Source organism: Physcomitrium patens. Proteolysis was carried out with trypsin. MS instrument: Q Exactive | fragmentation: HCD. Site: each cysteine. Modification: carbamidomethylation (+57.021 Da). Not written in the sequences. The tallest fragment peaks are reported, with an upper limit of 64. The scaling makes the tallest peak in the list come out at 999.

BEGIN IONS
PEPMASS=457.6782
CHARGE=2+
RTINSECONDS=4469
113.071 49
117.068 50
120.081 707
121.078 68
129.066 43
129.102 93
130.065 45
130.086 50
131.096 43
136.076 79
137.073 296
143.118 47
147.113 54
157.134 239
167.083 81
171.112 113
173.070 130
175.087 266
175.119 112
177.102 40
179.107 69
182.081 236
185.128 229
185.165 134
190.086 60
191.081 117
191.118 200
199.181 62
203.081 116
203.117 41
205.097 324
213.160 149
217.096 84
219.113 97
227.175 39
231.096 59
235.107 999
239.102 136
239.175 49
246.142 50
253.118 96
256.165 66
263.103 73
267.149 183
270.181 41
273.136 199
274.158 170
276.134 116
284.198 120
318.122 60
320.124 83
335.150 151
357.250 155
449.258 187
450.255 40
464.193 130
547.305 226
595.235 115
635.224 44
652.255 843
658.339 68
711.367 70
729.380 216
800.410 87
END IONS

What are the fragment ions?
120.081 = imm. F; 175.119 = y1; 235.107 = a2; 263.103 = b2; 318.122 = y2-NH3; 320.124 = b3; 335.150 = y2; 464.193 = y3; 595.235 = y4; 635.224 = y5-NH3; 652.255 = y5

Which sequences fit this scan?
DFGMECR
How sure: 98%

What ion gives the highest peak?
The ion a2 gives the peak at m/z 235.107; it corresponds to the first 2 residues (DF), charge 1+, minus CO.

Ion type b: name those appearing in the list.
b2 and b3.